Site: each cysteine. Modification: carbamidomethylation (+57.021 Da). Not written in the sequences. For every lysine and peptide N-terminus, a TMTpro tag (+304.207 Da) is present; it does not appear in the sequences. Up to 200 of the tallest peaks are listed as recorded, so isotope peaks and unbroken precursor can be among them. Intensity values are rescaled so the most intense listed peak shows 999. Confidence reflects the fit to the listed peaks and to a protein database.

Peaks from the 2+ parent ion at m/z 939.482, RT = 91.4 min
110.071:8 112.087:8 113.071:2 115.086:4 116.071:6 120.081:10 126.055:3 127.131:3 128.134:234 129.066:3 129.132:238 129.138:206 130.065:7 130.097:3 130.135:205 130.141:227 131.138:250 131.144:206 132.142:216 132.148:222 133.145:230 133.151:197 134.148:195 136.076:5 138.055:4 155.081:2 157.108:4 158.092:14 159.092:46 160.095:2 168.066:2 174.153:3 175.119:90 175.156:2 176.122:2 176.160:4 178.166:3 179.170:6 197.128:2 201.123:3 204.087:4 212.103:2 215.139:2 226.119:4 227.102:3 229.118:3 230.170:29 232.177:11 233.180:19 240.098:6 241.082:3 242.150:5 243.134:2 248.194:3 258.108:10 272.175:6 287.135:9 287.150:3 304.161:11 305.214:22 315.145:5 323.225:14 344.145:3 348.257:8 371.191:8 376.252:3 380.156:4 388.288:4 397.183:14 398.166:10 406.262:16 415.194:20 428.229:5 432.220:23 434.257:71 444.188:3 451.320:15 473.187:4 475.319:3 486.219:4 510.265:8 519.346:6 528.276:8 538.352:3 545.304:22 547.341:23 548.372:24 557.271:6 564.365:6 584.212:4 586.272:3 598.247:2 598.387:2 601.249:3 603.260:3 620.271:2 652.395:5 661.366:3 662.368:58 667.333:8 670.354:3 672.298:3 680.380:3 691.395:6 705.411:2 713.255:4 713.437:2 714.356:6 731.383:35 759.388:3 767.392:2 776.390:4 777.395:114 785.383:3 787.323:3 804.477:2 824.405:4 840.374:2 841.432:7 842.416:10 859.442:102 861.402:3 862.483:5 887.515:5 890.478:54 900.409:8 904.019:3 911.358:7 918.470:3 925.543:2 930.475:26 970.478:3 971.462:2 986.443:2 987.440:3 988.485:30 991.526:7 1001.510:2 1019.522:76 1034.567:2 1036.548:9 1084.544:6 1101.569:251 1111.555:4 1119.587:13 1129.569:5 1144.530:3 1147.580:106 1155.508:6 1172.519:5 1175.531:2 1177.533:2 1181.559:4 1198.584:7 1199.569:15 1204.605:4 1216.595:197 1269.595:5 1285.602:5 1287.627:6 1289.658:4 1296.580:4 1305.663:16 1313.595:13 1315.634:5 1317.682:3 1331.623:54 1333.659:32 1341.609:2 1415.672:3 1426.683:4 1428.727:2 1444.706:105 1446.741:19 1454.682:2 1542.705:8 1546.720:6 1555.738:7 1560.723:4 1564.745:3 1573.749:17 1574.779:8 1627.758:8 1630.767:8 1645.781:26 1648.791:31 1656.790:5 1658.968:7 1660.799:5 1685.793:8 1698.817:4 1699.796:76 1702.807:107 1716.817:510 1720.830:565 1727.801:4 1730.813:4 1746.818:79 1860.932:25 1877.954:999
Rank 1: ELDDLEQWIQER, secure, 99%
Modifications: only the fixed ones
Formula: C76[13C]7H129N19[15N]2O28
Theoretical neutral mass: 1876.9491 Da
Explained intensity: 73%
Cleavages seen: 11 of 11
Neutral mass: 1876.949 Da
Matched peaks:
ion	m/z
R-NH3 immonium	112.09
tag reporter	127.13
tag reporter	128.13
tag reporter	129.13
tag reporter	129.14
tag reporter	130.14
tag reporter	130.14
tag reporter	131.14
tag reporter	131.14
tag reporter	132.14
tag reporter	132.15
tag reporter	133.15
tag reporter	133.15
tag reporter	134.15
y1-H2O	157.11
y1-NH3	158.09
W immonium	159.09
W immonium isotope	160.10
y1	175.12
y1 isotope	176.12
y2-NH3	287.14
y2	304.16
intact tag	305.21
internal LDD	344.15
internal LEQ	371.19
a1	406.26
y3-NH3	415.19
internal QWI	428.23
y3	432.22
b1	434.26
internal EQW	444.19
internal DDLE	473.19
internal DLEQ	486.22
a2	519.35
y4-NH3	528.28
y4	545.30
b2	547.34
internal LEQW	557.27
b3	662.37
y5-NH3	714.36
y5	731.38
b4-H2O	759.39
b4	777.40
y6-H2O	841.43
y6-NH3	842.42
y6	859.44
a5	862.48
b5	890.48
precursor-H2O^2+	930.48
y7-H2O	970.48
y7-NH3	971.46
y7	988.49
a6	991.53
b6-H2O	1001.51
b6	1019.52
y8-NH3	1084.54
y8	1101.57
a7	1119.59
b7-H2O	1129.57
b7	1147.58
y9-H2O	1198.58
y9-NH3	1199.57
y9	1216.60
a8	1305.66
y10	1331.62
b8	1333.66
y11-H2O	1426.68
b9-H2O	1428.73
y11	1444.71
b9	1446.74
precursor	1877.95

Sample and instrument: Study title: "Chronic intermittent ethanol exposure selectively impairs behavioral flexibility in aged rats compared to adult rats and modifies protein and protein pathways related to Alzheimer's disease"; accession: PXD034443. In terms of species, the sample is from Rattus norvegicus. Proteins were subjected to digestion with trypsin. Tandem mass spectra were obtained on Q Exactive HF.